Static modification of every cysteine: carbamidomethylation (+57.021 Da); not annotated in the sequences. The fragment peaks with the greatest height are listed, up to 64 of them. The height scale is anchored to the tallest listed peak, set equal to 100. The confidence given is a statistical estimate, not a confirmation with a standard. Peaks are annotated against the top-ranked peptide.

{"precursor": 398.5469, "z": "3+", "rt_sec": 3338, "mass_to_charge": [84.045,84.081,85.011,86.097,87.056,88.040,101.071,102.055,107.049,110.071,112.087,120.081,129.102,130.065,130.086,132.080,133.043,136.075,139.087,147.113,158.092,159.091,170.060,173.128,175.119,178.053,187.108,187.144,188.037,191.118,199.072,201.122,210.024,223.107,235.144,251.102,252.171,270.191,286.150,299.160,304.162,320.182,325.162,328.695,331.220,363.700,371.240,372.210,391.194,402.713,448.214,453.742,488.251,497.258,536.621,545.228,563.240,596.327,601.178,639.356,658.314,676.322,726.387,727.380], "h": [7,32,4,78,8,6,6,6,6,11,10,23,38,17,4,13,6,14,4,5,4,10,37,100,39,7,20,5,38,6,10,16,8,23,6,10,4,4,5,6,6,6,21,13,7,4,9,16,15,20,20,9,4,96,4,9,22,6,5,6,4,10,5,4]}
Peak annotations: y(1) +R at 175.119 | y(2) +R at 331.220 | y(5)++ +PVE at 328.695 | y(6)++ +S at 372.210 | y(7)++ +Y at 453.742 | y(8)++ +S at 497.258 | b(2) +SL at 201.122 | y(1)-NH3 at 158.092 | y(5)-NH3 at 639.356 | y(5)-NH3++ at 320.182 | y(6)-NH3 at 726.387 | y(6)-NH3++ at 363.700 | y(8)-H2O++ at 488.251 | a(2) at 173.128 | int SY-CO at 223.107 | int SY at 251.102 | int ER at 286.150 | Imm-E-H2O at 84.045 | Imm-L/I at 86.097 | Imm-E at 102.055 | Imm-R-NH3 at 112.087 | Imm-Y at 136.075
First choice: SLSYSPVERR
Est. probability: 0.99
Elemental formula: C51H84N16O17
Calculated mass: 1192.6200 Da
Cleavages seen: 6 of 9
Measured neutral mass: 1192.619 Da
Residues whose order the peaks leave open: S1-L2, P6-E8

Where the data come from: Organisms in this study: Homo sapiens and Mus musculus. Proteolysis: trypsin. Note that the instrument was Q Exactive.